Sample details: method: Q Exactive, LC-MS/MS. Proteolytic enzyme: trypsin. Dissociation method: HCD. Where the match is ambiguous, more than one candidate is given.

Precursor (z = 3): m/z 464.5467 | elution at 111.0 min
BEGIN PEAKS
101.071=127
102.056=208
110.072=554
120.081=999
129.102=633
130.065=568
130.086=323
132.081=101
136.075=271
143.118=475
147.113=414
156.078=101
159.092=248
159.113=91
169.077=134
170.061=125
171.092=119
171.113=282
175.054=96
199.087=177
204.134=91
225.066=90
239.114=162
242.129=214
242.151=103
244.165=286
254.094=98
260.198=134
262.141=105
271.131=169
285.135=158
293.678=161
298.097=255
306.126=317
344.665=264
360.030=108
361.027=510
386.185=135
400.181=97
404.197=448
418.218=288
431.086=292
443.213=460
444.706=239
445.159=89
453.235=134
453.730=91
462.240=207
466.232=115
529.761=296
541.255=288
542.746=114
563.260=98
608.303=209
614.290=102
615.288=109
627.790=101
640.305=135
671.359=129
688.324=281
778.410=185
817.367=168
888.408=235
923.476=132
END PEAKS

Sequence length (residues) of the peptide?
11 amino acid residues.

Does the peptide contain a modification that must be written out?
Yes. To be listed: oxidation on M1 and carbamidomethylation on C9.

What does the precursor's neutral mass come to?
By the relation M = (m/z − 1.00728) × 3, M is 1390.618 Da.

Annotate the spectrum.
147.113,y1 +K
244.165,y2 +P
404.197,y3 +C[Carbamidomethyl]
541.255,y4 +H
271.131,y4 2+
688.324,y5 +F
344.665,y5 2+
817.367,y6 +E
888.408,y7 +A
444.706,y7 2+
529.761,y9 2+ +GL
129.102,y1-H2O
130.086,y1-NH3
386.185,y3-H2O
400.181,y6-H2O 2+
614.290,y10-NH3 2+
306.126,a2
443.213,p-CH4SO 3+
242.151,GLA internal
102.056,imm(E)
110.072,imm(H)
120.081,imm(F)
159.092,imm(W)

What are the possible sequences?
1) M[Oxidation]WGLAEFHC[Carbamidomethyl]PK 99%

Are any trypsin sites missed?
No.